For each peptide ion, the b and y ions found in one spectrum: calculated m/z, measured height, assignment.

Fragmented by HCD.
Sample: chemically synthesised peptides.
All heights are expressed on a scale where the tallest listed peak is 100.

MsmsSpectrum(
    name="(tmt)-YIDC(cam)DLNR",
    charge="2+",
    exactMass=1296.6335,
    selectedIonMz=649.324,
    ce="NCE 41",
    ions={175.119: (83, "y1"), 289.162: (13, "y2"), 393.234: (59, "b1"), 402.246: (100, "y3"), 506.318: (29, "b2"), 517.273: (6, "y4"), 621.345: (62, "b3"), 677.304: (65, "y5"), 781.375: (10, "b4"), 792.331: (11, "y6"), 896.402: (83, "b5"), 905.415: (13, "y7"), 1009.486: (4, "b6")}
)

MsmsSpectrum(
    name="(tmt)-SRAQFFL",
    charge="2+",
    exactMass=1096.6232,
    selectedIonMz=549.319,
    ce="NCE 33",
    ions={132.102: (14, "y1"), 279.170: (47, "y2"), 317.202: (2, "b1"), 336.703: (23, "b4++"), 410.237: (45, "b5++"), 426.239: (3, "y3"), 473.303: (7, "b2"), 483.772: (100, "b6++"), 544.340: (13, "b3"), 672.399: (6, "b4"), 781.436: (3, "y6"), 819.467: (10, "b5"), 966.536: (4, "b6")}
)

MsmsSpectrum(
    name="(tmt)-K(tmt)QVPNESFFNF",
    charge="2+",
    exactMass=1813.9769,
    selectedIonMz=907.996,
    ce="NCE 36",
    ions={166.086: (4, "y1"), 280.129: (9, "y2"), 427.198: (2, "y3"), 513.329: (18, "b5++"), 577.850: (62, "b6++"), 587.428: (27, "b1"), 621.366: (100, "b7++"), 694.901: (32, "b8++"), 715.487: (54, "b2"), 768.435: (9, "b9++"), 814.555: (59, "b3"), 825.456: (9, "b10++"), 1001.436: (2, "y8"), 1025.651: (8, "b5"), 1154.693: (12, "b6"), 1241.725: (12, "b7"), 1388.794: (6, "b8")}
)

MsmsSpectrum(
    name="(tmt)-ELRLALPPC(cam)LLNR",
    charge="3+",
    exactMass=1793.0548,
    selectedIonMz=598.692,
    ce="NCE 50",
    ions={175.119: (100, "y1"), 289.162: (11, "y2"), 314.703: (71, "b3++"), 359.213: (75, "b1"), 371.245: (11, "b4++"), 386.710: (5, "y6++"), 402.246: (11, "y3"), 406.763: (49, "b5++"), 463.305: (87, "b6++"), 472.297: (42, "b2"), 511.832: (21, "b7++"), 515.330: (15, "y4"), 560.358: (9, "b8++"), 628.398: (14, "b3"), 640.373: (10, "b9++"), 675.361: (23, "y5"), 741.482: (14, "b4"), 772.413: (41, "y6"), 812.519: (12, "b5"), 869.466: (30, "y7"), 925.603: (11, "b6"), 1053.587: (5, "y9")}
)

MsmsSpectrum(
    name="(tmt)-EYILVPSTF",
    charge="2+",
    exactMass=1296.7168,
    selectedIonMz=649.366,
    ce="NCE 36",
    ions={166.086: (10, "y1"), 267.134: (15, "y2"), 354.166: (2, "y3"), 359.213: (10, "b1"), 451.219: (13, "y4"), 522.276: (30, "b2"), 635.360: (71, "b3"), 748.444: (100, "b4"), 847.513: (36, "b5")}
)

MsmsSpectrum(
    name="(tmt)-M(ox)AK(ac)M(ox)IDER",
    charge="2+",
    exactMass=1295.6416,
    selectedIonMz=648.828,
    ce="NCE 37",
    ions={175.119: (37, "y1"), 304.162: (100, "y2"), 377.206: (4, "b1"), 383.195: (2, "b4++"), 419.188: (3, "y3"), 448.243: (2, "b2"), 532.273: (3, "y4"), 618.348: (7, "b3"), 679.308: (1, "y5"), 765.384: (2, "b4"), 878.468: (1, "b5"), 920.451: (2, "y7"), 993.495: (3, "b6")}
)

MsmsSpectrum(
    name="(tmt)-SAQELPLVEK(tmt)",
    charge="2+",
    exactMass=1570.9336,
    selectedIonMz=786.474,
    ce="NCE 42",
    ions={317.202: (42, "b1"), 376.276: (50, "y1"), 388.239: (36, "b2"), 505.318: (33, "y2"), 516.298: (56, "b3"), 604.387: (20, "y3"), 645.341: (100, "b4"), 717.471: (6, "y4"), 758.425: (33, "b5"), 814.524: (40, "y5"), 855.477: (6, "b6"), 927.608: (5, "y6"), 968.561: (7, "b7"), 1056.650: (2, "y7"), 1067.630: (3, "b8"), 1196.672: (1, "b9")}
)

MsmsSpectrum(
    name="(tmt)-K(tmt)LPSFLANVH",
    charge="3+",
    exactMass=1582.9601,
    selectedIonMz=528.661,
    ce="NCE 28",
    ions={156.077: (100, "y1"), 255.145: (9, "y2"), 294.218: (4, "b1++"), 350.760: (10, "b2++"), 369.188: (2, "y3"), 440.225: (1, "y4"), 442.802: (4, "b4++"), 516.336: (15, "b5++"), 572.878: (21, "b6++"), 587.428: (1, "b1"), 608.397: (35, "b7++"), 665.418: (79, "b8++"), 700.512: (1, "b2"), 714.953: (32, "b9++"), 884.462: (1, "y8")}
)

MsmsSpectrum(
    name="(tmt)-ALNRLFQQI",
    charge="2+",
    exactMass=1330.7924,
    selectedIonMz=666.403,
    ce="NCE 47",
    ions={132.102: (14, "y1"), 260.160: (7, "y2"), 301.207: (100, "b1"), 342.721: (45, "b4++"), 399.263: (6, "b5++"), 414.291: (87, "b2"), 472.798: (7, "b6++"), 528.334: (45, "b3"), 535.287: (1, "y4"), 536.827: (7, "b7++"), 600.856: (1, "b8++"), 684.435: (6, "b4"), 797.519: (1, "b5"), 804.473: (4, "y6"), 918.516: (13, "y7"), 944.588: (4, "b6"), 1031.600: (4, "y8"), 1072.646: (1, "b7")}
)

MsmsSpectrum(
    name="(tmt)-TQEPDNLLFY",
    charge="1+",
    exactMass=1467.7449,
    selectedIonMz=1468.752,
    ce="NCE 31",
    ions={331.218: (17, "b1"), 459.276: (31, "b2"), 588.319: (99, "b3"), 685.372: (5, "b4"), 800.399: (82, "b5"), 881.440: (6, "y7"), 914.442: (87, "b6"), 1010.483: (6, "y8"), 1027.526: (100, "b7"), 1140.610: (88, "b8"), 1287.678: (42, "b9")}
)

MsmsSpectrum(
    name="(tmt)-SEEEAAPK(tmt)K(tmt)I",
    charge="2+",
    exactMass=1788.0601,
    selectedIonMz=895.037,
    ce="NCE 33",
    ions={446.245: (33, "b2"), 489.360: (21, "y2"), 543.376: (20, "y6++"), 575.287: (28, "b3"), 704.330: (28, "b4"), 775.367: (40, "b5"), 829.490: (100, "b9++"), 846.404: (91, "b6"), 943.670: (80, "y4"), 1014.708: (25, "y5"), 1085.745: (30, "y6")}
)

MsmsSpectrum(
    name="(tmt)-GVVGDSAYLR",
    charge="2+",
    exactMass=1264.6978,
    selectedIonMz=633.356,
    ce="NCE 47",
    ions={175.119: (100, "y1"), 287.192: (53, "b1"), 288.203: (13, "y2"), 386.260: (43, "b2"), 451.266: (4, "y3"), 485.328: (20, "b3"), 522.303: (4, "y4"), 542.350: (8, "b4"), 609.336: (37, "y5"), 657.377: (41, "b5"), 724.362: (1, "y6"), 744.409: (25, "b6"), 781.384: (3, "y7"), 815.446: (13, "b7"), 880.452: (2, "y8"), 978.509: (1, "b8"), 979.521: (2, "y9")}
)